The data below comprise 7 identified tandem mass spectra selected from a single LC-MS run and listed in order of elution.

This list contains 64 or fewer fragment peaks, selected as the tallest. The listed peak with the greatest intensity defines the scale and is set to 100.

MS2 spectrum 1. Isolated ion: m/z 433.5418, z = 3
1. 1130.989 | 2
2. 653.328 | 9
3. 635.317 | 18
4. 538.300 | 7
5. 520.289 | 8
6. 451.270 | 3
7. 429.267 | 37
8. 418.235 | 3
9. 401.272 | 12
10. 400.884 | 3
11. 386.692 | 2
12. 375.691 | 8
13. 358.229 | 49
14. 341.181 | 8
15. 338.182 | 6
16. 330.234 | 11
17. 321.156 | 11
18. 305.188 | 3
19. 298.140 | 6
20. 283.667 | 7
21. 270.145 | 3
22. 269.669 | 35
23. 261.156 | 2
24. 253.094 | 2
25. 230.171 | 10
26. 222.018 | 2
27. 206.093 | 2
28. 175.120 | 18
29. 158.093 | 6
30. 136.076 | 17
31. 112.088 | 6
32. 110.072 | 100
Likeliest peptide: (tmt)-QAHDS(ph)LYR, 0.99
Explained peaks: y1 = 175.120, y2 = 338.182, y3 = 451.270, b1 = 358.229, b2 = 429.267, b3^2+ = 283.667, b4^2+ = 341.181, y1-NH3 = 158.093, y2-NH3 = 321.156, y4-H3PO4 = 520.289, y5-H3PO4 = 635.317, y6-H3PO4^2+ = 386.692, b5-H3PO4^2+ = 375.691, a1 = 330.234, a2 = 401.272, precursor-H3PO4^3+ = 400.884, internal HD = 253.094, immonium H = 110.072, immonium R-NH3 = 112.088, immonium Y = 136.076, tag ion = 230.171

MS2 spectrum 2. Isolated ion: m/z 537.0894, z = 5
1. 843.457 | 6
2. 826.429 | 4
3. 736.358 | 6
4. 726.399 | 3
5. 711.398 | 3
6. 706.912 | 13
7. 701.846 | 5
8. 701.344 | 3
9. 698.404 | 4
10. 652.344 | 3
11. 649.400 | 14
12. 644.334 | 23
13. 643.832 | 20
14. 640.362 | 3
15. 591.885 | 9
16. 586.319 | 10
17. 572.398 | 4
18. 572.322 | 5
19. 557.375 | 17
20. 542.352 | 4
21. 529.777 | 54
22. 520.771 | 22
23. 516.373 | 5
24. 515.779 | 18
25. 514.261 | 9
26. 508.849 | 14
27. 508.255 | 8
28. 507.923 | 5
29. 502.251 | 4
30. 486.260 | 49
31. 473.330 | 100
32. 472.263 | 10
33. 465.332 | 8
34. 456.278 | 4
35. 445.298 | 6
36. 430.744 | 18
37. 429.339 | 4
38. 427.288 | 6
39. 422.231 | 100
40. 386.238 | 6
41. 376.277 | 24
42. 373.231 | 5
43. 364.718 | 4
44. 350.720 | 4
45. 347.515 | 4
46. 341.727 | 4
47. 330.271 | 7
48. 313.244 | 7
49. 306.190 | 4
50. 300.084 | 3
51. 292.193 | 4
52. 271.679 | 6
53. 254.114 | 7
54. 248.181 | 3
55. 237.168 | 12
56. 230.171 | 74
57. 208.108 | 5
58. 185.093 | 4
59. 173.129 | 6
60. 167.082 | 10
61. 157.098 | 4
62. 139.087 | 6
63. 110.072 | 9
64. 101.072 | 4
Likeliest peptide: (tmt)-RSPSADQSLDDS(ph)PSK(tmt)VPK(tmt), 0.98
Explained peaks: y1 = 376.277, y2 = 473.330, y2^2+ = 237.168, y3 = 572.398, y4^2+ = 465.332, y5^2+ = 508.849, y6^2+ = 557.375, b5^2+ = 364.718, b6 = 843.457, b6^2+ = 422.231, b7^2+ = 486.260, b8^2+ = 529.777, b9^2+ = 586.319, b10^2+ = 643.832, b11^2+ = 701.344, y7-H3PO4^2+ = 591.885, y8-H3PO4^2+ = 649.400, y9-H3PO4^2+ = 706.912, b2-NH3 = 456.278, b4-NH3 = 640.362, b5-NH3 = 711.398, b6-NH3 = 826.429, b8-H2O^2+ = 520.771, internal SP-CO = 157.098, internal SP-H2O = 167.082, internal SP = 185.093, internal SK(tmt)-H2O = 427.288, internal SK(tmt) = 445.298, internal PSK(tmt) = 542.352, immonium Q = 101.072, tag ion = 230.171, b10^2+ M+1 = 644.334, b11^2+ M+1 = 701.846

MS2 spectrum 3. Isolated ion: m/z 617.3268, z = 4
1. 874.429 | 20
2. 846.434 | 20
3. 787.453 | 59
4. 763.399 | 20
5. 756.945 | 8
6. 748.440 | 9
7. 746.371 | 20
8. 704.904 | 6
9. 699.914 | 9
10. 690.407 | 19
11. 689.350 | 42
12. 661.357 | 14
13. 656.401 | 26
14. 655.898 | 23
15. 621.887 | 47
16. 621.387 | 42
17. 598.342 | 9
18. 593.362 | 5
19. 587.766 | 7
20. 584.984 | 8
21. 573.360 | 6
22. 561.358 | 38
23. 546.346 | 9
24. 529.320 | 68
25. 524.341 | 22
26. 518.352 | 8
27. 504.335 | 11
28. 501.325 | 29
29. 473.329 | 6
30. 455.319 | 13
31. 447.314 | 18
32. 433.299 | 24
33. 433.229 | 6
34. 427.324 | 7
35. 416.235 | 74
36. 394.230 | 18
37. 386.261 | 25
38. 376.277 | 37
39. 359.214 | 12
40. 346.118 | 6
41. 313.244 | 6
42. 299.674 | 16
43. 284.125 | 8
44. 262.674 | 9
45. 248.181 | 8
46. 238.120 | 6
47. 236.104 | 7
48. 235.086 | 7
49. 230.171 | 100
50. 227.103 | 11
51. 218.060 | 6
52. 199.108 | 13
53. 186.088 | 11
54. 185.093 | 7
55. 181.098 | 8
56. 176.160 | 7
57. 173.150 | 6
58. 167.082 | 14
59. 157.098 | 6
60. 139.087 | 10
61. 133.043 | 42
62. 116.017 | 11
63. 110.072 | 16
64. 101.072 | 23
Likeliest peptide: (tmt)-EGLC(cam)GQPSS(ph)PK(tmt)PEGAGK(tmt), 0.95
Explained peaks: y1 = 376.277, y2 = 433.299, y3 = 504.335, y4 = 561.358, y5 = 690.407, y6 = 787.453, y6^2+ = 394.230, y8^2+ = 621.387, b1 = 359.214, b2 = 416.235, b3 = 529.320, b4 = 689.350, b5 = 746.371, b6 = 874.429, y9-H3PO4^2+ = 655.898, a3 = 501.325, a4 = 661.357, a6 = 846.434, internal PS-CO = 157.098, internal PS-H2O = 167.082, internal PS = 185.093, internal GQ = 186.088, internal PE-CO = 199.108, internal C(cam)G = 218.060, internal PE = 227.103, internal PEG = 284.125, internal C(cam)GQ = 346.118, internal PK(tmt)-CO = 427.324, internal PK(tmt) = 455.319, immonium Q = 101.072, immonium C(cam) = 133.043, tag ion = 230.171, y8^2+ M+1 = 621.887, y9-H3PO4^2+ M+1 = 656.401

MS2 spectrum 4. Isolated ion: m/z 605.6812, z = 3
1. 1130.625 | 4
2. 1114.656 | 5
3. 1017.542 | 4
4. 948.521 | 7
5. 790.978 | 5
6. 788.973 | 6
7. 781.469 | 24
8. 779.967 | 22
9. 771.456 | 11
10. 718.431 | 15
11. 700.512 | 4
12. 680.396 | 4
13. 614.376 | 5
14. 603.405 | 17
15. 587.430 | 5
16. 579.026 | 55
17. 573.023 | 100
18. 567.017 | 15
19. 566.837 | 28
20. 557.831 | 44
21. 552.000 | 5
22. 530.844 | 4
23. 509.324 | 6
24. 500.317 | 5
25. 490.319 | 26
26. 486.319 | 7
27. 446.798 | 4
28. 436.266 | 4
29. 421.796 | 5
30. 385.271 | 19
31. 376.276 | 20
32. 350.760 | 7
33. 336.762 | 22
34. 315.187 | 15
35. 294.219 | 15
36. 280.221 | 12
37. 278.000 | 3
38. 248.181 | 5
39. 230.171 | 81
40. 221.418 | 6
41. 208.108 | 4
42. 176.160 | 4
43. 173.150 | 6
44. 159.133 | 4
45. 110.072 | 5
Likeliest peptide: (tmt)-K(tmt)IS(ph)TEDINK(tmt), 0.99
Explained peaks: y1 = 376.276, y2 = 490.319, y3 = 603.405, y4 = 718.431, y6 = 948.521, b1 = 587.430, b1^2+ = 294.219, b2 = 700.512, b2^2+ = 350.760, y7-H3PO4 = 1017.542, y8-H3PO4 = 1130.625, b3-H3PO4^2+ = 385.271, b5-H3PO4^2+ = 500.317, b6-H3PO4 = 1114.656, b6-H3PO4^2+ = 557.831, b7-H3PO4^2+ = 614.376, precursor-H3PO4^3+ = 573.023, tag ion = 230.171

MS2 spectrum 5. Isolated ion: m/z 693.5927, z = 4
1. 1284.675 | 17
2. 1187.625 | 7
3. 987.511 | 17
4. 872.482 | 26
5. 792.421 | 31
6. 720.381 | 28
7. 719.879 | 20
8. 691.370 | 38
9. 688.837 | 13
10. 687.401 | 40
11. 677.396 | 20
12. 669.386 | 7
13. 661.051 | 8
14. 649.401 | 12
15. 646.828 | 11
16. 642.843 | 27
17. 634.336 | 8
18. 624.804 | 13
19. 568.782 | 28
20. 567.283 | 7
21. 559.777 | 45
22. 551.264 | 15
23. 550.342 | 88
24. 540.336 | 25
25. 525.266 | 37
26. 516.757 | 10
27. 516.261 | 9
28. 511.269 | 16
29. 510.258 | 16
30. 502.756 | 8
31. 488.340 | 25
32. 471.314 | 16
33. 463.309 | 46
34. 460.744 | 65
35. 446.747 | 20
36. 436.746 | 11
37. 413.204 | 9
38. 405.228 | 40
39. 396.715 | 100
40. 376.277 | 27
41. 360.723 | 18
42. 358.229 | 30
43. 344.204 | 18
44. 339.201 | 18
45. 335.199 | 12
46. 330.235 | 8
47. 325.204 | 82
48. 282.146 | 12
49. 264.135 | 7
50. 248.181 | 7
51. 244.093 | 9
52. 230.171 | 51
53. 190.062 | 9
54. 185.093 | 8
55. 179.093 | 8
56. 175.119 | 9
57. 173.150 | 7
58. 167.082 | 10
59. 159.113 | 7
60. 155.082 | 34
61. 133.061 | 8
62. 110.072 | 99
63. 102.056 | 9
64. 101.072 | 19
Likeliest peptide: (tmt)-QLS(ph)HDQESVGPPSLDGQHSSK(tmt), 0.99
Explained peaks: y1 = 376.277, y2 = 463.309, y3 = 550.342, y4 = 687.401, y4^2+ = 344.204, y6 = 872.482, y6^2+ = 436.746, y7 = 987.511, y9 = 1187.625, y10 = 1284.675, y10^2+ = 642.843, y11^2+ = 691.370, y12^2+ = 719.879, b1 = 358.229, b2 = 471.314, y4-H2O = 669.386, y4-H2O^2+ = 335.199, y10-NH3^2+ = 634.336, b3-H3PO4 = 540.336, b4-H3PO4 = 677.396, b4-H3PO4^2+ = 339.201, b5-H3PO4 = 792.421, b5-H3PO4^2+ = 396.715, b6-H3PO4^2+ = 460.744, b7-H3PO4^2+ = 525.266, b8-H3PO4^2+ = 568.782, b10-H3PO4^2+ = 646.828, a1 = 330.235, internal GP = 155.082, internal PS-H2O = 167.082, internal PS = 185.093, internal DQ = 244.093, internal PPS-H2O = 264.135, internal PPS = 282.146, internal PSLD = 413.204, internal PPSLD = 510.258, internal PPSLDG = 567.283, immonium Q = 101.072, immonium E = 102.056, immonium H = 110.072, tag ion = 230.171, y12^2+ M+1 = 720.381

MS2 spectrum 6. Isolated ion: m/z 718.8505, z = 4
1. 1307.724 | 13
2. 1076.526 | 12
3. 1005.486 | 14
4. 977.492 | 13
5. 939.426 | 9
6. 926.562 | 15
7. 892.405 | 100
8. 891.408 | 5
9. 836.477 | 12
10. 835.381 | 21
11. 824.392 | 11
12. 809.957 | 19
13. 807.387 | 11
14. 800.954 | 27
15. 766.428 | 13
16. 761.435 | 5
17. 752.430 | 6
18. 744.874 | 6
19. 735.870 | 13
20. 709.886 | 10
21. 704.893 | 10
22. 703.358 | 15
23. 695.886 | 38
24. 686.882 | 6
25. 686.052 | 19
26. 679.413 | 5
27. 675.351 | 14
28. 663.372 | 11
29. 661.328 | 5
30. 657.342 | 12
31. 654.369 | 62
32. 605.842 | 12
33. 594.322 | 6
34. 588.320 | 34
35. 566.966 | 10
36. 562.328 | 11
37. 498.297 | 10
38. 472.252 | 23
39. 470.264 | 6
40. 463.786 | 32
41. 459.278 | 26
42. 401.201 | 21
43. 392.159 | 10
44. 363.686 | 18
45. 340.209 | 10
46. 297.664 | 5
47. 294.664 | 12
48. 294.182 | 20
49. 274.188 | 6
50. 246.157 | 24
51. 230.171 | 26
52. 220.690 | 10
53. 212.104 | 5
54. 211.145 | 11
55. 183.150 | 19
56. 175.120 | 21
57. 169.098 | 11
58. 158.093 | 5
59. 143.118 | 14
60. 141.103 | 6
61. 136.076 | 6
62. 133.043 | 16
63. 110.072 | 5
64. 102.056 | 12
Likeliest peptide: (tmt)-TQESC(cam)GIAPLT(ph)PSQS(ph)PK(tmt)PEAR, 0.99
Explained peaks: y1 = 175.120, y2 = 246.157, y4 = 472.252, y6 = 926.562, y6^2+ = 463.786, y10^2+ = 703.358, b2 = 459.278, b3 = 588.320, b4 = 675.351, b5 = 835.381, b6 = 892.405, b7 = 1005.486, b8 = 1076.526, y1-NH3 = 158.093, y7-H3PO4^2+ = 498.297, y8-H3PO4^2+ = 562.328, y9-H3PO4^2+ = 605.842, y10-H3PO4 = 1307.724, y10-H3PO4^2+ = 654.369, y11-H3PO4^2+ = 744.874, b4-H2O = 657.342, a5 = 807.387, a7 = 977.492, internal AP-CO = 141.103, internal AP = 169.098, internal PL-CO = 183.150, internal PL = 211.145, internal PLT(ph) = 392.159, immonium E = 102.056, immonium C(cam) = 133.043, tag ion = 230.171

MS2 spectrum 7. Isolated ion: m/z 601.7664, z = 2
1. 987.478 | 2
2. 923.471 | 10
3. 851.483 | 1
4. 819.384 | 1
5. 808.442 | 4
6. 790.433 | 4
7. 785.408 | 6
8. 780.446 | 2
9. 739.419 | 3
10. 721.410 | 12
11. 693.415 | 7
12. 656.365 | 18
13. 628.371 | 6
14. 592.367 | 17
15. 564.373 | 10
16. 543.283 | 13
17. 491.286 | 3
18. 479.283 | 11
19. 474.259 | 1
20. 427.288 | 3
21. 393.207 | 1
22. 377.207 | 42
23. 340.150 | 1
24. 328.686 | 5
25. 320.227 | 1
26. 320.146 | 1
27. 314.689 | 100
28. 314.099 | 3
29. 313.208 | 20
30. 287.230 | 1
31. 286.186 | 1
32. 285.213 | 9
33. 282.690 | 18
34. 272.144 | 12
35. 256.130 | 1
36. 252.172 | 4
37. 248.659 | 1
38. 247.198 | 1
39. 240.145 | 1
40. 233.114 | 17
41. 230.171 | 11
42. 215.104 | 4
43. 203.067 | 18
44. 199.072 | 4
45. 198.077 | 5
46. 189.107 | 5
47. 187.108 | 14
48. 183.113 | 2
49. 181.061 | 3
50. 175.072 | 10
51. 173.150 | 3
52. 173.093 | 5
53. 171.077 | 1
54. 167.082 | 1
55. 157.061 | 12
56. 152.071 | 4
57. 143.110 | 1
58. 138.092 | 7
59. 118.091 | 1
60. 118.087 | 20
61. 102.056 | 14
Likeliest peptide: (tmt)-M(ox)PS(ph)IESDV, 0.99
Explained peaks: y1 = 118.087, y2 = 233.114, y3 = 320.146, b1 = 377.207, b2 = 474.259, y2-H2O = 215.104, b3-H3PO4 = 543.283, b4-H3PO4 = 656.365, b5-H3PO4 = 785.408, b5-CH4SO = 819.384, b7-H3PO4 = 987.478, immonium E = 102.056, tag ion = 230.171

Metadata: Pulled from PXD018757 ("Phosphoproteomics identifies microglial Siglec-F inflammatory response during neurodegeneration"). Origin (species): Mus musculus. Urea lysis, trypsin digestion, TMT 6/10-plex labelling, pTyr IP plus IMAC, pSer/pThr motif IP, high-pH fractionation, Fe-NTA; nanoLC-MS/MS on Q Exactive Plus/HF-X Orbitrap, HCD. Sample conditions: method: TMT labelled, phosphopeptide enrichment, LC-MS/MS. Protease used: trypsin. MS/MS fragmentation: HCD.